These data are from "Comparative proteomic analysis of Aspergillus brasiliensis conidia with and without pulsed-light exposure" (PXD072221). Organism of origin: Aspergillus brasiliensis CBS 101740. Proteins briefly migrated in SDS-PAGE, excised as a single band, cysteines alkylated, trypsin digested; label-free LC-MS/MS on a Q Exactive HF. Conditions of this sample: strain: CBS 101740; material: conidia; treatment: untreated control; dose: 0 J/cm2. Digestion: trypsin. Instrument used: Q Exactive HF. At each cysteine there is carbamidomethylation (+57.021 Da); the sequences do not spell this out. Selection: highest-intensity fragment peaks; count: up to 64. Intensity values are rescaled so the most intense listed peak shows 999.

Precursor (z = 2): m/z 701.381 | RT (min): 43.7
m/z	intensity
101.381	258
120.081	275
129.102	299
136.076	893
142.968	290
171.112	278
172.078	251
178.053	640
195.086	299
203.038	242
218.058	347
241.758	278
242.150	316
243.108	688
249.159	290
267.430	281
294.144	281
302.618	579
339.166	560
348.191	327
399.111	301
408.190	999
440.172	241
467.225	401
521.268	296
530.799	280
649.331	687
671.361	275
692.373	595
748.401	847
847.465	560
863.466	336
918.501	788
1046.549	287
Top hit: QNLQAVVQICTK
Confidence in the match: 0.99
PTMs: only the fixed ones | Molecular formula: C59H104N18O19S | Monoisotopic mass: 1400.7446 Da | Intensity explained: 54% | From protein: Clathrin heavy chain (ASPBRDRAFT_75887, A0A1L9UI58) | Protein positions: 681-692
Identified fragments:
408.19 → y3 +CTK
521.27 → y4 +I
649.33 → y5 +Q
748.40 → y6 +V
847.47 → y7 +V
918.50 → y8 +A
1046.55 → y9 +Q
243.11 → b2 +QN
129.10 → y1-H2O
339.17 → b3-NH3
467.23 → b4-NH3
863.47 → b8-H2O
692.37 → prec-H2O++
171.11 → internal-AV
242.15 → internal-LQ